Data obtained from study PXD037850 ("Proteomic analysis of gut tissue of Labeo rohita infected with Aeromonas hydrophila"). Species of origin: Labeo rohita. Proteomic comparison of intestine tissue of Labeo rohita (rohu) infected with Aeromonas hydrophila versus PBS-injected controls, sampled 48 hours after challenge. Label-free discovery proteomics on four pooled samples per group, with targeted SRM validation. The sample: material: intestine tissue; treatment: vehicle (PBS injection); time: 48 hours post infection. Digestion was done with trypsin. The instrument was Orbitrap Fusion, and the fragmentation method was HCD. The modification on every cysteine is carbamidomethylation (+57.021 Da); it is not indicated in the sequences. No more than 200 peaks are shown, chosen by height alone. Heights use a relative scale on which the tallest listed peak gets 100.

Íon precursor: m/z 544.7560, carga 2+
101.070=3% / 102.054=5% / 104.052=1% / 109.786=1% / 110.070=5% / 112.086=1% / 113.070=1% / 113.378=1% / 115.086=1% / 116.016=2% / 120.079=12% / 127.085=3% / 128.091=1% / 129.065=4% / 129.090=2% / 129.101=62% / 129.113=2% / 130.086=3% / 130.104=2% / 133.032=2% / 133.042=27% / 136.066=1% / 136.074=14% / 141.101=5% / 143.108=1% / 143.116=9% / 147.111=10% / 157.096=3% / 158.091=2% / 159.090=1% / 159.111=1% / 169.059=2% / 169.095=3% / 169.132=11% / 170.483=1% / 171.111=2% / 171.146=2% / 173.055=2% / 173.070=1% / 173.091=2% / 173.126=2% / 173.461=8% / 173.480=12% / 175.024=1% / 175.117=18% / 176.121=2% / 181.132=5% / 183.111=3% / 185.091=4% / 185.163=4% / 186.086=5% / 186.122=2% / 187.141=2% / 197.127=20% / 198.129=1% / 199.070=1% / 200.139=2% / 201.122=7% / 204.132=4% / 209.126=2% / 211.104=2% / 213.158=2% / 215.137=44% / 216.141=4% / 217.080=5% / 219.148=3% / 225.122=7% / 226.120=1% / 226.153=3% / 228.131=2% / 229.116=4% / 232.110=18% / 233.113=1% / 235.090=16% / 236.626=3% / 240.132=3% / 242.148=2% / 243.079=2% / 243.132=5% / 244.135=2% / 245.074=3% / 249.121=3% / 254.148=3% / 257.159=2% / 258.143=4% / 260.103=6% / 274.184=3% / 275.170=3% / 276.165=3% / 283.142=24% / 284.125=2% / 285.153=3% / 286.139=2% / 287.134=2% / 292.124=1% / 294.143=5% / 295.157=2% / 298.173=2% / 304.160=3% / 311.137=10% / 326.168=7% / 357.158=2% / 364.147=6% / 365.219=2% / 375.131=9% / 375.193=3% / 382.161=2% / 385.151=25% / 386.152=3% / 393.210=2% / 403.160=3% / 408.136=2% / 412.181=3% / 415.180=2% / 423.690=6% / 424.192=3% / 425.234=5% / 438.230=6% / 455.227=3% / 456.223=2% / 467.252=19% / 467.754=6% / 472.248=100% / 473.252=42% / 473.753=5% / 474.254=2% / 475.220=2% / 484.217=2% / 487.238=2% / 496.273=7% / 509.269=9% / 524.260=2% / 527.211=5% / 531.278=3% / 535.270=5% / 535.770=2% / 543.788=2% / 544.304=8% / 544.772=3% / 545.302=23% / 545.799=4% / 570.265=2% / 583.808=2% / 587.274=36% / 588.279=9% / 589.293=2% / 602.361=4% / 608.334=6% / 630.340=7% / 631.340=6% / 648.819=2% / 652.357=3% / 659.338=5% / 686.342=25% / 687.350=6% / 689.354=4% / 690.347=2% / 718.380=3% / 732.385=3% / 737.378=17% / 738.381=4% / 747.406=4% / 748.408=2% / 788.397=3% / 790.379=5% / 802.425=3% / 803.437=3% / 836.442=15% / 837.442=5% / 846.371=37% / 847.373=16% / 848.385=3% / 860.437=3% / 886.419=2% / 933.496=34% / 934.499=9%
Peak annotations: 175.12 (y1+ +R), 304.16 (y2+ +E), 375.19 (y3+ +A), 472.25 (y4+ +P), 236.63 (y4++), 587.27 (y5+ +D), 294.14 (y5++), 686.34 (y6+ +V), 846.37 (y7+ +C), 423.69 (y7++), 243.13 (b2+ +EI), 403.16 (b3+ +C), 158.09 (y1-NH3+), 287.13 (y2-NH3+), 455.23 (y4-NH3+), 415.18 (y7-NH3++), 225.12 (b2-H2O+), 385.15 (b3-H2O+), 484.22 (b4-H2O+), 102.05 (a1+), 215.14 (a2+), 284.13 (int DPA), 375.13 (int CVD), 112.09 (imm R-NH3), 129.11 (imm R), 133.04 (imm C(cam)), 176.12 (y1+ isotope), 216.14 (a2+ isotope), 244.14 (b2+ isotope), 386.15 (b3-H2O+ isotope), 424.19 (y7++ isotope), 473.25 (y4+ isotope), 474.25 (y4+ 2nd isotope), 588.28 (y5+ isotope), 687.35 (y6+ isotope), 847.37 (y7+ isotope)
Suggested sequence: EICVDPAER (very high)
Elemental formula: C44H73N13O17S; Error: +0.6 ppm; Share of listed intensity explained: 39%; Neutral mass: 1087.497 Da